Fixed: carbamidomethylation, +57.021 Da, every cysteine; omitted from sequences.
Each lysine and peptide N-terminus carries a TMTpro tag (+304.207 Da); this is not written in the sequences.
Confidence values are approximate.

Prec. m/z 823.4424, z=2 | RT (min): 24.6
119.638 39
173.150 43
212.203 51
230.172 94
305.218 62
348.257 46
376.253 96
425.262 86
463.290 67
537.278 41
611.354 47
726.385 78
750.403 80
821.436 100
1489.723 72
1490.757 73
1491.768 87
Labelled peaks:
305.218: tag ion
348.257: a1
376.253: b1
463.290: b2
611.354: y2
726.385: y3
750.403: b5
821.436: b6
Proposed peptides: {"ASASEAVDCK": "99%"}
Modified residues: only the fixed ones
Mass error: +3.9 ppm
Backbone bonds with an ion: 6 of 9
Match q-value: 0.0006
Protein: Neuropilin and tolloid-like protein 1 (Neto1, Q8R4I7)
Position in protein: 194-203
Order not fixed by the main ion series: A3-E5, C9-K10

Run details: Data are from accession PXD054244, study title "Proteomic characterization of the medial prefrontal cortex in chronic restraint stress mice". This sample is of Mus musculus origin. Proteins were cut into peptides with trypsin. The measurements were made on Orbitrap Fusion Lumos.